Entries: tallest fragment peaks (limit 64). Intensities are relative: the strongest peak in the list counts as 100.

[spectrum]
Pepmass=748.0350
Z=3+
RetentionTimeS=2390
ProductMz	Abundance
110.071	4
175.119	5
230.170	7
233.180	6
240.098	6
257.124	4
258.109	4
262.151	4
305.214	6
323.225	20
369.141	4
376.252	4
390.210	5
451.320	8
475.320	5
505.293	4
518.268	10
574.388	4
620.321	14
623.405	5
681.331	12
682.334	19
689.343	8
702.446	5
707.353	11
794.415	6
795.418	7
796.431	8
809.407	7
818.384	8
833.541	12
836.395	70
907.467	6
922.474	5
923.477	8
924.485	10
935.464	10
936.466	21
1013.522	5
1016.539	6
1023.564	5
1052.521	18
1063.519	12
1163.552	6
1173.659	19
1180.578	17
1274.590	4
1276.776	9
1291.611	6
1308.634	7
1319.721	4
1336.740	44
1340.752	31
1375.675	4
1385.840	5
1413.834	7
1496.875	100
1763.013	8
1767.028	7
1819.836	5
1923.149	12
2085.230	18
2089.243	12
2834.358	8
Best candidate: (+304.21)-AEDSEVQQEQIYQQSR (very strong)
PTMs: a TMTpro tag on the N-terminus
Elemental formula: C87[13C]7H149N25[15N]2O36
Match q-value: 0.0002
Taxon: Rattus norvegicus
Fragment assignments: [(175.119, "y1"), (262.151, "y2"), (390.210, "y3"), (518.268, "y4"), (681.331, "y5"), (794.415, "y6"), (922.474, "y7"), (376.252, "b1"), (505.293, "b2"), (620.321, "b3"), (707.353, "b4"), (836.395, "b5"), (935.464, "b6"), (1063.519, "b7"), (689.343, "b4-18"), (818.384, "b5-18"), (907.467, "a6"), (305.214, "whole tag")]

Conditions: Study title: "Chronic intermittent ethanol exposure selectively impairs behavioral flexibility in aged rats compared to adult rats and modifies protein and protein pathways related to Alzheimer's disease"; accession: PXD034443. Species: Rattus norvegicus. Sample conditions: material: hippocampus; time: aged (70 weeks old at start); tmt mix: ethanol gavage and water gavage rats; fraction: 24. Enzymatic digestion was performed using trypsin. The data come from Q Exactive HF.